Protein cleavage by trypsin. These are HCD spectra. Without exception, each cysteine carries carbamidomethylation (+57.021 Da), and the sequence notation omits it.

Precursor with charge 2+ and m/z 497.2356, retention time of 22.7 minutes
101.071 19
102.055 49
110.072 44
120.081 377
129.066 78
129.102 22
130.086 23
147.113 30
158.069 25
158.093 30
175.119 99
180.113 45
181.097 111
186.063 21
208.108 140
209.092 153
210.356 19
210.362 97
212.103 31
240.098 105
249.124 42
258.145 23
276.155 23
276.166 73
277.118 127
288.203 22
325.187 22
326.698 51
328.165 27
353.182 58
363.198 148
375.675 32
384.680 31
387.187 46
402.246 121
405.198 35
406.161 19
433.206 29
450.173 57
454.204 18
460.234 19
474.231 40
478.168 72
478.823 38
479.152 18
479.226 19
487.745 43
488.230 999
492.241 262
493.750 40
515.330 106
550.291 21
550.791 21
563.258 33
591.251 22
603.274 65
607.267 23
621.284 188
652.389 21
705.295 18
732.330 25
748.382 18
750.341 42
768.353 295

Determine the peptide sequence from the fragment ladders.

Precursor m/z 497.2356, charge 2+, neutral mass 992.457 Da.

The y-ion series, read from the C-terminus, with a start of 19.018 (water plus a proton):
y1 175.119: +156.101 = R
y2 276.166: +101.047 = T
y3 363.198: +87.032 = S
y4 492.241: +129.043 = E
y5 621.284: +129.043 = E
y6 768.353: +147.069 = F
Last y ion to whole peptide (MH+): 225.11 = a mass that would fit P + Q

The steps fix <225.11>FEESTR, where a mass stands for residues that they leave open.

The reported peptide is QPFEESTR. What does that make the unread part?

QP weighs 225.111, for the gap of 225.11.
The peptide's calculated mass is 992.456 Da.

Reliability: high
Explained peaks:
- a1, 101.071
- imm E, 102.055
- imm F, 120.081
- y1-NH3, 158.093
- y1, 175.119
- b2-H2O, 208.108
- b2-NH3, 209.092
- internal FE-CO, 249.124
- y2, 276.166
- internal FE, 277.118
- y3, 363.198
- y6-H2O(2+), 375.675
- y6(2+), 384.680
- internal FEE, 406.161
- y7(2+), 433.206
- y4-H2O, 474.231
- prec-H2O(2+), 488.230
- y4, 492.241
- y5-H2O, 603.274
- y5, 621.284
- y6-H2O, 750.341
- y6, 768.353